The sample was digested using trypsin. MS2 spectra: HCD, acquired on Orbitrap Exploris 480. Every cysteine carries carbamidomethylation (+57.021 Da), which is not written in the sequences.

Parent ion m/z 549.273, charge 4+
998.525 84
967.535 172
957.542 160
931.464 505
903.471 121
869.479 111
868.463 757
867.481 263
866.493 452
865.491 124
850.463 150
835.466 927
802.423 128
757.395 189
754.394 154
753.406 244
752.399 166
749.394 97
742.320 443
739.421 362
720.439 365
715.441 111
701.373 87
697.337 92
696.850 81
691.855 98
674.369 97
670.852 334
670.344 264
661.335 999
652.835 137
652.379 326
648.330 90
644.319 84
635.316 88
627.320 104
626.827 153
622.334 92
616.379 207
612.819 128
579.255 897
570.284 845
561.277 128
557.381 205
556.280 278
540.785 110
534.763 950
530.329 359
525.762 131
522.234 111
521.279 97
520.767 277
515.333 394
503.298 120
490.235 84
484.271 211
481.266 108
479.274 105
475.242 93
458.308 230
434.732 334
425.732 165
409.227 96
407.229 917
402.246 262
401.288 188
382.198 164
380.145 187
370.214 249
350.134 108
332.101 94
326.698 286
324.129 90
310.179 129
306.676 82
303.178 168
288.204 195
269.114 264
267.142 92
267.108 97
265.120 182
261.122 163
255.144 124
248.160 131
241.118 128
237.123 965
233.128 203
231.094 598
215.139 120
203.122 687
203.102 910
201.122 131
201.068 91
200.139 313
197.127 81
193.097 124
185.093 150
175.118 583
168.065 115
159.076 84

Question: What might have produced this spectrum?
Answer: ERGFALQEHALSLYGNCTK 99%

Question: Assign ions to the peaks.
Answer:
248.160	y2
522.234	y4
579.255	y5
742.320	y6
490.235	b4
561.277	b5
674.369	b6
802.423	b7
931.464	b8
534.763	b9++
570.284	b10++
626.827	b11++
670.344	b12++
525.762	b9-H2O++
661.335	b12-H2O++
903.471	a8
332.101	int(GNC)
670.852	b12++ isotope